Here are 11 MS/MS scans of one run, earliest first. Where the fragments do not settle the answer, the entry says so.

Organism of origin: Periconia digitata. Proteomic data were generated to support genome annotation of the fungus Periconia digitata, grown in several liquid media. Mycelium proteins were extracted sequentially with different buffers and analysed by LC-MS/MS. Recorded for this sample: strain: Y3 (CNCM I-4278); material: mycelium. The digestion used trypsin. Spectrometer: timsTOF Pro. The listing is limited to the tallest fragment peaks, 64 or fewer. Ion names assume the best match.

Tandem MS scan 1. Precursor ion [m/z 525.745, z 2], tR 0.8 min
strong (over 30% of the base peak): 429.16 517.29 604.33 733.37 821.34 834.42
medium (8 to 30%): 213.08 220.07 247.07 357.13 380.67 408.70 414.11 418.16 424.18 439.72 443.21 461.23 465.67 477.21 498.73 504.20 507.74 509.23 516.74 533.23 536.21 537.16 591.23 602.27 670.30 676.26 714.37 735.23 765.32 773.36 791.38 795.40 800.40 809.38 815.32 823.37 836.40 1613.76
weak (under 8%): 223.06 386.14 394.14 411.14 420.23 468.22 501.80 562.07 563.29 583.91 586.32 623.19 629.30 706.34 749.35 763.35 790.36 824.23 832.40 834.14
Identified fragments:
517.29  y5
604.33  y6
733.37  y7
834.42  y8
461.23  y9^2+
586.32  y6-18
408.70  y8-18^2+
429.16  b4-18
516.74  parent-18^2+
Peptide call: ESTESPSSVK (95%)

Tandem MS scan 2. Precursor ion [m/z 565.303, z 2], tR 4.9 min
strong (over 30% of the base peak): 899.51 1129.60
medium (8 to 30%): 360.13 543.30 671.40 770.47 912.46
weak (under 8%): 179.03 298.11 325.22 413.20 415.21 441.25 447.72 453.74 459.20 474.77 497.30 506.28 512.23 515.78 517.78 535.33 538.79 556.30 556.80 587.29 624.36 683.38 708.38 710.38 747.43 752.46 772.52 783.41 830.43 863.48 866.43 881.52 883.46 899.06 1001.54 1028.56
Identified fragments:
671.40  y6
770.47  y7
899.51  y8
360.13  b3
459.20  b4
783.41  b7
912.46  b8
752.46  y7-18
441.25  y8-18^2+
447.72  b8-18^2+
556.30  parent-18^2+
1129.60  parent
325.22  VKP internal
Peptide call: TEEVKPVEAK (90%)

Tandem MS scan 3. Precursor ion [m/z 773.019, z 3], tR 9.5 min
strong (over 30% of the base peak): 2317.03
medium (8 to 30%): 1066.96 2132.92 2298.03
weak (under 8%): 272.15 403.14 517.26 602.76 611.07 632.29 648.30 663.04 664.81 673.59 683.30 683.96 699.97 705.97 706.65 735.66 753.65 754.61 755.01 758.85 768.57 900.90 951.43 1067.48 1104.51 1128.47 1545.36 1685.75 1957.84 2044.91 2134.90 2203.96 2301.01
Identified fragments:
1685.75  y17
900.90  y18^2+
951.43  y19^2+
2132.92  y22
1066.96  y22^2+
2203.96  y23
517.26  b6
632.29  b7
2317.03  parent
Peptide call: LASSGTDGTEAHPNTETGAQASSK (60%); alternatively another sequence or form (40%)

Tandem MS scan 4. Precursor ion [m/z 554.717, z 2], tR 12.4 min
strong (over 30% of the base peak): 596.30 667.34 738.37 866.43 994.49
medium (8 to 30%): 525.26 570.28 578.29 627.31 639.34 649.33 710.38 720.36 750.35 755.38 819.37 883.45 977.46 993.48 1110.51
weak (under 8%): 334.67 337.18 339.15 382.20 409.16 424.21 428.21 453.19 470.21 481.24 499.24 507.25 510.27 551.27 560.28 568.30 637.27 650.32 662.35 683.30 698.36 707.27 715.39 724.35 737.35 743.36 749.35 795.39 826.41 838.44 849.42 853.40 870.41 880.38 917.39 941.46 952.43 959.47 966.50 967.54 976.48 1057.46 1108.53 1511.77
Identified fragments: none made
Peptide call: no reliable match

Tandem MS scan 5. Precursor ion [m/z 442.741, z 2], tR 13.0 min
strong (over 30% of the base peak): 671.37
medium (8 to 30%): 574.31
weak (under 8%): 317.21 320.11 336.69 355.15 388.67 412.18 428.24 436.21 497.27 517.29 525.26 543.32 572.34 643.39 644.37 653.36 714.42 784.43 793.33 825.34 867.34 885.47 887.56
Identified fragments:
317.21  y3
517.29  y5
574.31  y6
671.37  y7
428.24  y4-18
653.36  y7-18
412.18  PGAEG internal
Peptide call: GGVPGAEGLK (90%)

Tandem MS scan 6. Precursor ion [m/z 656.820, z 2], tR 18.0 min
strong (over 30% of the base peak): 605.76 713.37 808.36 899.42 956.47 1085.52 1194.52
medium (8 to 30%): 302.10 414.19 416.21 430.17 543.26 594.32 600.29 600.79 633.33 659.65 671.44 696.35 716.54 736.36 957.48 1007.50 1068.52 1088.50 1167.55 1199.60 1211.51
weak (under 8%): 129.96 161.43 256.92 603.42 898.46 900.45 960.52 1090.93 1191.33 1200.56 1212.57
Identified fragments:
713.37  y6
956.47  y8
1085.52  y9
543.26  y9^2+
414.19  b4
600.29  b5
898.46  b8
696.35  y6-17
430.17  EGWG internal
Peptide call: INEGWGLQHMK (40%); alternatively another sequence or form (60%)

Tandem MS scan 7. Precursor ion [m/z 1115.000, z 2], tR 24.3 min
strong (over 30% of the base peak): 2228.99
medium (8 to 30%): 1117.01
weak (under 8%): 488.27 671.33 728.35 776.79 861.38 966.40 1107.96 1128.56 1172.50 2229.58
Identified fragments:
488.27  y4
861.38  y7
1128.56  y10
1172.50  b12
728.35  y6-18
Peptide call: ISPETDESNGAAPVDEEAELR (60%); alternatively another sequence or form (40%)

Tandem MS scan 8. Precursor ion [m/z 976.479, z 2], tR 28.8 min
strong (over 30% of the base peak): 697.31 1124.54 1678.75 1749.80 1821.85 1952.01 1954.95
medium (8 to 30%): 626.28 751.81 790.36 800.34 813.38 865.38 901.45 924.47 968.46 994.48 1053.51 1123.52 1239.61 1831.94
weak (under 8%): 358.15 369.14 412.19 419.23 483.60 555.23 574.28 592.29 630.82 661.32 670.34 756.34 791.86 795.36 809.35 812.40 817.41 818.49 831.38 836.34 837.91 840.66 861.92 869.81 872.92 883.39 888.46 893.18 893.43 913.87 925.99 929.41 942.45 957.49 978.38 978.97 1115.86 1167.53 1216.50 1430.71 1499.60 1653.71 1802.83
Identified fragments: none made
Peptide call: no reliable match

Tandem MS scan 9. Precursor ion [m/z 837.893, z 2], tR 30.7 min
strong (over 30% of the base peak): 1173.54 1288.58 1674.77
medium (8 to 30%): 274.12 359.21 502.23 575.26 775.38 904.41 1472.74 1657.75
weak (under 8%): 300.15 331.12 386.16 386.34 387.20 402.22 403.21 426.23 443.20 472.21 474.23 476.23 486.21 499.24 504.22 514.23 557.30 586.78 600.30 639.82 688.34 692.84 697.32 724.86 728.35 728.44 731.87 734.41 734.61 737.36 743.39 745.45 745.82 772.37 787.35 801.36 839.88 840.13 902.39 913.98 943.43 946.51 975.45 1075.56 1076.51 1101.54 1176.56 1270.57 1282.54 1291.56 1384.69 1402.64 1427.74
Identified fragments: none made
Peptide call: no peptide assigned

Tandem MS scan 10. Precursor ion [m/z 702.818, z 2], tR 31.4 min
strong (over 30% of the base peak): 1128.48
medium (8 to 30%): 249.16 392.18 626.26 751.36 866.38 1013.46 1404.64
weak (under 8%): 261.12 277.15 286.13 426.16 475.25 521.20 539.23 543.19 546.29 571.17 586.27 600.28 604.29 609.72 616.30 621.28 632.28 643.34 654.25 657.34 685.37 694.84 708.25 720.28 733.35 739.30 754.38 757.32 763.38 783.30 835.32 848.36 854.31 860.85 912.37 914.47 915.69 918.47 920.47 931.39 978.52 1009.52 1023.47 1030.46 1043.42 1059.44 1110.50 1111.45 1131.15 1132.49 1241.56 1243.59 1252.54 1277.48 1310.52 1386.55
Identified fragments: none made
Peptide call: unassigned

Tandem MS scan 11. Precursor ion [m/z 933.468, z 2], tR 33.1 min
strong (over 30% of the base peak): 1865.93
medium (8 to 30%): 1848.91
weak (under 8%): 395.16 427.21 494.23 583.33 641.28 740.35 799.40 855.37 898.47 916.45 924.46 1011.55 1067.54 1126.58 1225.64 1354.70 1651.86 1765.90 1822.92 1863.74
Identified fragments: none made
Peptide call: unassigned